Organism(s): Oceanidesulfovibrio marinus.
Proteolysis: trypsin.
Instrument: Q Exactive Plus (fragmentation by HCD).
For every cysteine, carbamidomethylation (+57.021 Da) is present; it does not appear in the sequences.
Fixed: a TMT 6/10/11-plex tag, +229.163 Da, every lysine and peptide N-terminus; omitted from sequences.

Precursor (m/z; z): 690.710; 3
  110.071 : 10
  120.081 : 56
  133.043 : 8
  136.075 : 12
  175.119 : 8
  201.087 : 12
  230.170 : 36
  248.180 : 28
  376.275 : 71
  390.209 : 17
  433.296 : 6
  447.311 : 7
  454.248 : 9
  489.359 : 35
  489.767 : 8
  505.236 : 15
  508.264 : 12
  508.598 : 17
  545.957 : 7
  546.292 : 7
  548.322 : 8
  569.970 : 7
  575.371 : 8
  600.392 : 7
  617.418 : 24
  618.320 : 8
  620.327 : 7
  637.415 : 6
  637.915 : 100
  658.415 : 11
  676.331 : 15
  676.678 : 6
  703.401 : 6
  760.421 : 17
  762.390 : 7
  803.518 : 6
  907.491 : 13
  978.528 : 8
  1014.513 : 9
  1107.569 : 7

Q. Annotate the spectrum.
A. 376.28 is y1 +K, 489.36 is y2 +I, 617.42 is y3 +Q, 803.52 is y5 +SV, 703.40 is b4, 760.42 is b5 +G, 907.49 is b6 +F, 978.53 is b7 +A, 1107.57 is b8 +E, 600.39 is y3-NH3, 201.09 is internal-AE, 120.08 is imm F, 133.04 is imm C(cam), 230.17 is tag ion

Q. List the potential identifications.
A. CISLGFAECSVQIK
Estimated confidence: secure

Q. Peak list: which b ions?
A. b4, b5, b6, b7 and b8.